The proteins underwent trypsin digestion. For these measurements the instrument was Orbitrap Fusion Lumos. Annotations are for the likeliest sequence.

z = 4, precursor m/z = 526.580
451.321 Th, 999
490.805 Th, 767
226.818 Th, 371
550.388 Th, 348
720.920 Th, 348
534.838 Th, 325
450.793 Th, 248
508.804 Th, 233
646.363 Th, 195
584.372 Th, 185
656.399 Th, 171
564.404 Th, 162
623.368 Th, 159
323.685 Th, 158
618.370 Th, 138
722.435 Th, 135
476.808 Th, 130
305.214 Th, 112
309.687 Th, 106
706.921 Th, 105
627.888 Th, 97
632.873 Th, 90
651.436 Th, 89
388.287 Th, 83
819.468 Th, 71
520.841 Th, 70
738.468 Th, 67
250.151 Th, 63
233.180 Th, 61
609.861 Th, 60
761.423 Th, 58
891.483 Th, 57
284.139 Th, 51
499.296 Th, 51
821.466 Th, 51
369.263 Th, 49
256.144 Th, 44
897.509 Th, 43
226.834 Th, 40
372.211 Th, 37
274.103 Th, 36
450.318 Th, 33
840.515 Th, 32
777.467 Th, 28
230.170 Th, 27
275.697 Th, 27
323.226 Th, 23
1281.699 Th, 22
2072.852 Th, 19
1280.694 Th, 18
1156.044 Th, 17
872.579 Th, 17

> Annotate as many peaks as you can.
451.321: y1; 550.388: y2; 275.697: y2 2+; 369.263: b1 2+; 450.793: b2 2+; 534.838: b4 2+; 584.372: b5 2+; 627.888: b6 2+; 656.399: b7 2+; 720.920: b8 2+; 777.467: b9 2+; 490.805: b3-NH3 2+; 872.579: a2; 274.103: int SGE; 305.214: whole tag

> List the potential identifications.
1) (+304.21)-K(+304.21)YPAVSGEIVK(+304.21), probability 99%

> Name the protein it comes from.
Uncharacterized protein (Bd0319, Q6MQY3), residues 162 to 172.

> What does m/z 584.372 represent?
Identity of m/z 584.372: b5 2+ - the first 5 residues (KYPAV), charge 2+.